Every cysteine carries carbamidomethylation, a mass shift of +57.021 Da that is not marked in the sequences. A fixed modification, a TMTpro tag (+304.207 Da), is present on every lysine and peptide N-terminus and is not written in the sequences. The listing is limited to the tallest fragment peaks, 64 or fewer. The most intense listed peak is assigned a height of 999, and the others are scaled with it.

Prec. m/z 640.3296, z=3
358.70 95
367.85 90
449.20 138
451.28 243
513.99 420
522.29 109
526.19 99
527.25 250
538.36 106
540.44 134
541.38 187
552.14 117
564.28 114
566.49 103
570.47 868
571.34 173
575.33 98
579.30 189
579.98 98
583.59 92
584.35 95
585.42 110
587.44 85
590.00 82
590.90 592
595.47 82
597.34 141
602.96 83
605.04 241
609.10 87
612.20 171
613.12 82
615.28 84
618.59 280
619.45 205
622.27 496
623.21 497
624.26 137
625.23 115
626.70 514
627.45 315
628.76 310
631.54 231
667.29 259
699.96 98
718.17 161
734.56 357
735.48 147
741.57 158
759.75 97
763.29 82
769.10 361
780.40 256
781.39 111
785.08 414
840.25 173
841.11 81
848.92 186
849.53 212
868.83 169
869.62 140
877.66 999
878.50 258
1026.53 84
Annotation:
552.14 → y5
667.29 → y6
780.40 → y7
734.56 → b4
1026.53 → b6
513.99 → b6^2+
570.47 → b7^2+
626.70 → b8^2+
741.57 → b10^2+
785.08 → b11^2+
848.92 → b12^2+
877.66 → b13^2+
735.48 → b4 M+1
781.39 → y7 M+1
Leading candidate: SQTIYEIIDNSQGF (90%)
Mods: only the fixed ones; Formula: C79[13C]7H132N18[15N]2O29; Calculated monoisotopic mass: 1917.9645 Da; Precursor error: +1.3 ppm; Bonds covered: 9 of 13; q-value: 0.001; From protein: Phosphoserine aminotransferase (PSAT1, Q9Y617); Protein positions: 275-288; Measured neutral mass: 1917.967 Da

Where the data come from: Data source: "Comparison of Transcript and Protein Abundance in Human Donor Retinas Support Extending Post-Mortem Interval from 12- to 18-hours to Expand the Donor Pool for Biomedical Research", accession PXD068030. Material from Homo sapiens was analysed. Sample conditions: material: retina (macular punch inferior to fovea); mixed in multiplex: post-mortem interval 12 h and 18 h, 7 donors; fraction: high pH fraction 24% acetonitrile. The proteins had been digested by trypsin. The instrument in this experiment was Orbitrap Eclipse; ions were fragmented by CID. Fragment tolerance: 0.5 m/z.